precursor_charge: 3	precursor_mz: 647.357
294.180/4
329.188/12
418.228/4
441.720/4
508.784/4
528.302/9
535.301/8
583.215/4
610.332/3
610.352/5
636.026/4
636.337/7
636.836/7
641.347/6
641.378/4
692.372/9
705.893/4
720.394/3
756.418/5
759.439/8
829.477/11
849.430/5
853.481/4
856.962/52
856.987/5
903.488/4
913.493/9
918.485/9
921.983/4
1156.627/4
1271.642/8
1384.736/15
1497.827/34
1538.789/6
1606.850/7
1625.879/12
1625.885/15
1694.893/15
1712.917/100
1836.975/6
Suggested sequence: NISQLIDELSYKLEFK
Estimated probability: 99%
Mods: none
Formula: C89H142N20O28
Calculated mass: 1939.0302 Da
Backbone bonds with an ion: 8 of 15
Taxon: Chryseobacterium nematophagum
Precursor neutral mass: 1939.049 Da
Order taken from the database: E8-E14, F15-K16
Identified fragments:
294.180/4 "y2"
329.188/12 "unknown"
418.228/4 "unknown"
441.720/4 "unknown"
508.784/4 "unknown"
528.302/9 "unknown"
535.301/8 "unknown"
583.215/4 "unknown"
610.332/3 "unknown"
610.352/5 "unknown"
636.026/4 "unknown"
636.337/7 "y10(2+)"
636.836/7 "y10(2+) iso1"
641.347/6 "parent-H2O(3+)"
641.378/4 "unknown"
692.372/9 "unknown"
705.893/4 "unknown"
720.394/3 "unknown"
756.418/5 "unknown"
759.439/8 "unknown"
829.477/11 "unknown"
849.430/5 "unknown"
853.481/4 "unknown"
856.962/52 "y14(2+)"
856.987/5 "unknown"
903.488/4 "unknown"
913.493/9 "y15(2+)"
918.485/9 "unknown"
921.983/4 "unknown"
1156.627/4 "y9"
1271.642/8 "y10"
1384.736/15 "y11"
1497.827/34 "y12"
1538.789/6 "unknown"
1606.850/7 "unknown"
1625.879/12 "y13"
1625.885/15 "unknown"
1694.893/15 "y14-H2O"
1712.917/100 "y14"
1836.975/6 "unknown"

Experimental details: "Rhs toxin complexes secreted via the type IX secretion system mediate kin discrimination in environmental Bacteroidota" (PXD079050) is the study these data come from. Derived from Chryseobacterium nematophagum. Recorded for this sample: material: culture supernatant (secreted proteins); genotype: wild type; time: overnight culture; extract: TCA precipitation. Enzyme used for proteolysis: trypsin. Measured on timsTOF HT.